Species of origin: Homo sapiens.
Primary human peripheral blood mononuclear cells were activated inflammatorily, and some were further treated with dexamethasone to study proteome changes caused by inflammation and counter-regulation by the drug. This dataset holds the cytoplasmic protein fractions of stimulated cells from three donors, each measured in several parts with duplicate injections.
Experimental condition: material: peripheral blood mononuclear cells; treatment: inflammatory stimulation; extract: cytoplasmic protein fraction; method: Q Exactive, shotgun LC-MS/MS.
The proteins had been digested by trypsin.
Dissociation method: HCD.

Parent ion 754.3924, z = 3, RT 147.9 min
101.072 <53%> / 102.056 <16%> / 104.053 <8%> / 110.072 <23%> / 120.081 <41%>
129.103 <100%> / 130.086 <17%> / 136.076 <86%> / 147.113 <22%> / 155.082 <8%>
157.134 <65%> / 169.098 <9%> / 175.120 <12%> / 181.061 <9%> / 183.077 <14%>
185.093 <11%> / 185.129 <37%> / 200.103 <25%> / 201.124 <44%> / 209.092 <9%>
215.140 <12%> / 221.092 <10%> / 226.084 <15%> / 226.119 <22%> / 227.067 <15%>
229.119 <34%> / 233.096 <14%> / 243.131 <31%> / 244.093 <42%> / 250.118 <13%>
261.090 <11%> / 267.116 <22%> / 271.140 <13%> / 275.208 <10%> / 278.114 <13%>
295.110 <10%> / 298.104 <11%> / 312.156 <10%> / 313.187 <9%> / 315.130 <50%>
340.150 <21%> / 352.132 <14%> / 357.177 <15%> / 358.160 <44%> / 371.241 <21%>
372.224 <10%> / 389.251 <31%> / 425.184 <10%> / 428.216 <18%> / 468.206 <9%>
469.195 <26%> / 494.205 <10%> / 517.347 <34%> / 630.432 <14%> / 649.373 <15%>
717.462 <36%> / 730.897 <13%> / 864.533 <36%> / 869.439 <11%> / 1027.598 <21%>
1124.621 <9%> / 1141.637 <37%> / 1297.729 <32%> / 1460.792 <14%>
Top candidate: IAQDLEMYGVNYFSIKNKK
Certainty: 99%
Other contenders: none in contention
PTMs: none
Theoretical neutral mass: 2260.1562 Da
Precursor mass error: -0.4 ppm
Share of listed intensity explained: 82%
Neutral mass: 2260.155 Da
Order not shown by the fragments: I1-A2, L5-M7, G9-V10
Matched peaks:
101.072 → immonium Q
102.056 → immonium E
104.053 → immonium M
120.081 → immonium F
129.103 → y1-H2O
130.086 → y1-NH3
136.076 → immonium Y
147.113 → y1
157.134 → a2
185.129 → b2
200.103 → int AQ
201.124 → int SI
221.092 → int YG
229.119 → int DL
233.096 → int EM-CO
244.093 → int QD
250.118 → int NY-CO
261.090 → int EM
267.116 → int MY-CO
271.140 → int GVN
275.208 → y2
278.114 → int NY
295.110 → int MY
313.187 → b3
315.130 → int AQD
340.150 → int DLE-H2O
352.132 → int MYG
357.177 → int QDL
358.160 → int DLE
371.241 → y3-H2O
372.224 → y3-NH3
389.251 → y3
425.184 → int NYF
428.216 → b4
517.347 → y4
630.432 → y5
649.373 → y11 2+
717.462 → y6
730.897 → y12 2+
864.533 → y7
1027.598 → y8
1124.621 → y9-NH3
1141.637 → y9
1297.729 → y11
1460.792 → y12